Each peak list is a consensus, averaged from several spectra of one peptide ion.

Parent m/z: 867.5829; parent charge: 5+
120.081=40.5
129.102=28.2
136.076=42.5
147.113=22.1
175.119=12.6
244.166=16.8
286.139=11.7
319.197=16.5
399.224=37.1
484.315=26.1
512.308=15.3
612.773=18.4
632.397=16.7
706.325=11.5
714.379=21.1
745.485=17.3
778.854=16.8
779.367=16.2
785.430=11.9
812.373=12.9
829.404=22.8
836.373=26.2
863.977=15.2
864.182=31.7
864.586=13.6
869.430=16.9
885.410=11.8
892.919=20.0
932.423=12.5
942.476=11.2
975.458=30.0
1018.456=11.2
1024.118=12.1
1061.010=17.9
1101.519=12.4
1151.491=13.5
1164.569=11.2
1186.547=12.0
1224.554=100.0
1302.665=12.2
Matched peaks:
- 147.113: y1
- 785.430: y7
- 778.854: y13²⁺
- 836.373: y14²⁺
- 892.919: y15²⁺
- 1151.491: b18²⁺
- 129.102: y1-H2O
- 869.430: y8-NH3
- 863.977: precursor-H2O⁵⁺
- 864.182: precursor-NH3⁵⁺
- 120.081: Imm-F
- 136.076: Imm-Y
- 779.367: y13²⁺+i
Peptide call: YDN(+0.98)HLLEDYTEEEFKQMDTFIDHDRDM(+15.99)TFSYAAVK
Estimated confidence: 0.35
Alternative assignments: YDNHLLEDYTEEEFKQ(+0.98)MDTFIDHDRDM(+15.99)TFSYAAVK (confidence 0.20)

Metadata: The sample was sourced from Escherichia coli. For these spectra the fragmentation method was HCD.